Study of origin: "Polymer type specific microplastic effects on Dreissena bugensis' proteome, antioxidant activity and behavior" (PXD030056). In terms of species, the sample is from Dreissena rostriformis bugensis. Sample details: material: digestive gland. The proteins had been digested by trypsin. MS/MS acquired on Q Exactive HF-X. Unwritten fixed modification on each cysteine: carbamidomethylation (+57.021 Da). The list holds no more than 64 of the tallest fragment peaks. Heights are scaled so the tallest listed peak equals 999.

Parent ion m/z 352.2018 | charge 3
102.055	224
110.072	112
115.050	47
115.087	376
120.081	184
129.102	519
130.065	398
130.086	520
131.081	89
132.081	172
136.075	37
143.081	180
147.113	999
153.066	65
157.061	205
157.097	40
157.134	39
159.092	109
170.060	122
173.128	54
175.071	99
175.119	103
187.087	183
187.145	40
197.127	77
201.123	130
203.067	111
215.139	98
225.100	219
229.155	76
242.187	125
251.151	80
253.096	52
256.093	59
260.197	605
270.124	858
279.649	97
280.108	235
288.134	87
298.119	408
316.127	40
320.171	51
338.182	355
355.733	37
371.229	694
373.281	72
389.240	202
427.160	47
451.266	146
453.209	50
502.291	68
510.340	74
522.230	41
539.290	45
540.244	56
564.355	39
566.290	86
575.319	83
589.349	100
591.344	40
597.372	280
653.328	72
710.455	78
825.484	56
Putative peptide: AASDISHLIK (99%)
Mods: none
Molecular formula: C46H79N13O15
Calculated mass: 1053.5819 Da
Precursor error: +1.6 ppm
Matched intensity: 42%
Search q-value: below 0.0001
From protein: Tetratricopeptide SHNi-TPR domain-containing protein (DPMN_192605, A0A9D3Y3S3)
Residues: 607-616
Neutral mass: 1053.584 Da
Order not fixed by the main ion series: none
Matched peaks: 110.072 -> imm(H), 115.087 -> a(2), 129.102 -> y(1)-H2O, 130.086 -> y(1)-NH3, 143.081 -> b(2), 147.113 -> y(1), 187.145 -> y(3)++, 242.187 -> y(2)-H2O, 260.197 -> y(2), 320.171 -> internal ISH-H2O, 338.182 -> internal ISH, 355.733 -> y(6)++, 373.281 -> y(3), 451.266 -> internal ISHL, 453.209 -> internal DISH, 510.340 -> y(4), 597.372 -> y(5), 710.455 -> y(6), 825.484 -> y(7)